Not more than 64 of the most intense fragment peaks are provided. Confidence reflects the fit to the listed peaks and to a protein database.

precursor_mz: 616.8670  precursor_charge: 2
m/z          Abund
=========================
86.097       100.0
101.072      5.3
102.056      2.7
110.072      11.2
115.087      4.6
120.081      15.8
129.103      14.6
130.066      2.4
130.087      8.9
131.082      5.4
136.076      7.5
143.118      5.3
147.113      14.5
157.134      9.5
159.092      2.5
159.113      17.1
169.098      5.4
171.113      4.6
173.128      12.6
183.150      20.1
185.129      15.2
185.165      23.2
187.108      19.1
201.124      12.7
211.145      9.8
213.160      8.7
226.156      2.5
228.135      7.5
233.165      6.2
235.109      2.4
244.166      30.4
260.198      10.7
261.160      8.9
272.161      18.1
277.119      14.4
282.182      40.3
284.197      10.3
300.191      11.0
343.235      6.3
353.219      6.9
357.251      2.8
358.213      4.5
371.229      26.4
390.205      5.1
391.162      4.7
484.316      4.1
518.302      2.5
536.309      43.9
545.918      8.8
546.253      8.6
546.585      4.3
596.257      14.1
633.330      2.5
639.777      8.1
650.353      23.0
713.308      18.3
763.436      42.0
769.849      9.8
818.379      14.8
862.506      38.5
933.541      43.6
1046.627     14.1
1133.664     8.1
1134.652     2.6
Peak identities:
86.097 → imm. L/I
536.309 → y4
933.541 → y8
763.436 → y6
282.182 → b3-H2O
862.506 → y7
371.229 → b4
185.165 → internal VL-CO
650.353 → y5
187.108 → b2
272.161 → internal SLA
159.113 → a2
185.129 → internal LA
129.103 → y1-H2O
147.113 → y1
277.119 → internal P[Oxidation]Y
1046.627 → y9
201.124 → internal SL
173.128 → internal SL-CO
300.191 → b3
260.198 → y2
284.197 → internal LAV
157.134 → internal LA-CO
130.087 → y1-NH3
213.160 → internal VL
1133.664 → y10
228.135 → internal LN
136.076 → imm. Y
353.219 → b4-H2O
343.235 → a4
169.098 → b2-H2O
143.118 → internal AV-CO
390.205 → internal P[Oxidation]YI
391.162 → internal NP[Oxidation]Y
171.113 → internal AV
518.302 → y4-H2O
633.330 → y5-NH3
Peptide matches:
- VSLAVLNP[Oxidation]YIK 75%
Precursor neutral mass: 1231.719 Da

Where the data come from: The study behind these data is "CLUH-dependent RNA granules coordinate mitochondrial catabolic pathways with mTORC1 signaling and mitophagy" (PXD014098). Material from Mus musculus was analysed. Recorded for this sample: material: primary hepatocytes; genotype: liver-specific Cluh knockout. Digest: trypsin. Instrument: Q Exactive (fragmentation by HCD).